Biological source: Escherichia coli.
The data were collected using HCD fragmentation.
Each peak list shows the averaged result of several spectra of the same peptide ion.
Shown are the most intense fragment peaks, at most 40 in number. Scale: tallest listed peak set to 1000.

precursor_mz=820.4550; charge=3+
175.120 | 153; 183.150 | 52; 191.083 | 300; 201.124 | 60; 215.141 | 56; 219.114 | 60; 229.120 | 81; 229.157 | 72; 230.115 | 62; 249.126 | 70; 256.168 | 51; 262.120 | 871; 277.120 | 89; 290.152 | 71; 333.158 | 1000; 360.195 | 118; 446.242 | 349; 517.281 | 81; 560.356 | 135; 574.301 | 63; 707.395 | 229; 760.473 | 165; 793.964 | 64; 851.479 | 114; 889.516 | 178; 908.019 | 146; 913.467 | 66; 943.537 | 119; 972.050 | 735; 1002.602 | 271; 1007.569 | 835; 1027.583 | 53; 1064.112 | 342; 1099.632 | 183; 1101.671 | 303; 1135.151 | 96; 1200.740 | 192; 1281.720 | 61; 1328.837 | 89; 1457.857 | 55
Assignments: 175.120 y1, 191.083 b1, 201.124 int. SL, 229.120 int. ID, 256.168 int. AAL, 262.120 b2, 333.158 b3, 446.242 b4, 517.281 b5, 560.356 y5, 574.301 b6, 760.473 y7, 793.964 y14^2, 851.479 y15^2, 889.516 y8, 908.019 y16^2, 943.537 y17^2, 972.050 y18^2, 1002.602 y9, 1007.569 y19^2, 1064.112 y20^2, 1099.632 y21^2, 1101.671 y10, 1135.151 y22^2, 1200.740 y11, 1328.837 y12
Peptide candidates:
- [+43.0058]-FAALAGAIDEEKVVLESLGSIKR: very strong
PTMs: carbamylation on the N-terminus
Theoretical neutral mass: 2458.3431 Da
Bond coverage: 17 of 22
Protein's organism: Escherichia coli